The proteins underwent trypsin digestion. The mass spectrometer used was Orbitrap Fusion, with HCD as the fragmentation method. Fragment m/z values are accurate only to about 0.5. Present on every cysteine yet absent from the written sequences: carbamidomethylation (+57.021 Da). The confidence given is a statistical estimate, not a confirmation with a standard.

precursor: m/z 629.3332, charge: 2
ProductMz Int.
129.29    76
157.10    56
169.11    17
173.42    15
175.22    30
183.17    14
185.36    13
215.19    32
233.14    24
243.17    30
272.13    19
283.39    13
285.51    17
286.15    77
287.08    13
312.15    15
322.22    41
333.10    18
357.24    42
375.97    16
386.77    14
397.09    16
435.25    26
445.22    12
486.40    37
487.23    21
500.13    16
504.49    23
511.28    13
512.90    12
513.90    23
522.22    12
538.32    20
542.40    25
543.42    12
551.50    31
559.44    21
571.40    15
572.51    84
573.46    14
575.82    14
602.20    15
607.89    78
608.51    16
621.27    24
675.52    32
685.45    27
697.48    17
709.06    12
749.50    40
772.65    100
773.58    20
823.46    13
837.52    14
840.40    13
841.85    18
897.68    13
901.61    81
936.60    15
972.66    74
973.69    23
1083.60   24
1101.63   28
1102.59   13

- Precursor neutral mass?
  1256.652 Da, obtained as 2 × (m/z − 1.00728).

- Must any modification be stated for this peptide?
  Yep: carbamylation on the N-terminus.

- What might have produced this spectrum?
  {"(+43.01)-LEAESIHIFR": "probable, 90%"}

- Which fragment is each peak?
  a1 at 129.29, b1 at 157.10, y1 at 175.22, b2 at 286.15, y2 at 322.22, b3 at 357.24, y6(2+) at 386.77, y3 at 435.25, b4 at 486.40, y9(2+) at 551.50, y4 at 572.51, y4 M+1 at 573.46, y5 at 685.45, y6 at 772.65, y6 M+1 at 773.58, b7 at 823.46, y7 at 901.61, b8 at 936.60, y8 at 972.66, y8 M+1 at 973.69, b9 at 1083.60, y9 at 1101.63, y9 M+1 at 1102.59

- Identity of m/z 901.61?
  The peak at m/z 901.61 comes from y7, that is, the last 7 residues (ESIHIFR), charge 1+.

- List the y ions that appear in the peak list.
  y1, y2, y3, y4, y5, y6, y7, y8 and y9.

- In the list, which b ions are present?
  b1, b2, b3, b4, b7, b8 and b9.